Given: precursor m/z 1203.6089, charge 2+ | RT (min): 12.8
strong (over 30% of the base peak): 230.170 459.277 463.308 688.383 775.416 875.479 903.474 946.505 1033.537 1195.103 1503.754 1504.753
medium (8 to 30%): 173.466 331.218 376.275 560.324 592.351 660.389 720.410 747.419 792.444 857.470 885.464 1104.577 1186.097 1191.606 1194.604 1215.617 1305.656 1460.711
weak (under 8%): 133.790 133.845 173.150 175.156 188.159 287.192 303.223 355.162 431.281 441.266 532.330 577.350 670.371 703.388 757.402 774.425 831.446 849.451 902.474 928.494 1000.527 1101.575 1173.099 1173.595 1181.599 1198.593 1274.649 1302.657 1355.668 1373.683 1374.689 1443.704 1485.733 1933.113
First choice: (+229.16)-TQTQSQPTNSASPEQESK(+229.16) (0.99)
Modified residues: a TMT 6/10/11-plex tag on the N-terminus and a TMT 6/10/11-plex tag on K18
Molecular formula: C93[13C]8H166N26[15N]2O39
Calculated mass: 2405.2076 Da
Error: -1.8 ppm
Explained intensity: 90%
Cleavages seen: 17 of 17
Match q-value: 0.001
Protein's organism: Chaetomium thermophilum
Fragment matches:
mz,ion
230.17,tag ion
303.22,a1
331.22,b1
355.16,internal PEQ
376.28,y1
431.28,a2
441.27,b2-H2O
459.28,b2
463.31,y2
532.33,a3
560.32,b3
592.35,y3
660.39,a4
670.37,b4-H2O
688.38,b4
703.39,y4-NH3
720.41,y4
747.42,a5
757.40,b5-H2O
775.42,b5
831.45,y5-H2O
849.45,y5
875.48,a6
885.46,b6-H2O
903.47,b6
928.49,y6-H2O
946.51,y6
1000.53,b7
1033.54,y7
1101.58,b8
1104.58,y8
1173.60,y9-H2O
1191.61,y9
1194.60,precursor-H2O++
1195.10,precursor-NH3++
1198.59,b9-NH3
1215.62,b9
1274.65,a10
1302.66,b10
1305.66,y10
1355.67,b11-H2O
1373.68,b11
1374.69,b11 iso1
1443.70,b12-NH3
1460.71,b12
1485.73,y12-H2O
1503.75,y12
1504.75,y12 iso1

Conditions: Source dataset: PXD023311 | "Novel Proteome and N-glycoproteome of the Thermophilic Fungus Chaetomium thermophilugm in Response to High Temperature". Species sampled: Thermochaetoides thermophila. Experimental condition: strain: CGMCC 3.17990; material: mycelium; medium: CCM medium; time: 3 days growth; temperature: 30, 50 and 55 °C mixed in one TMT set; fraction: 2. Peptides were produced with trypsin as the protease. Mass spectrometer: Q Exactive Plus. Fragmentation method: HCD.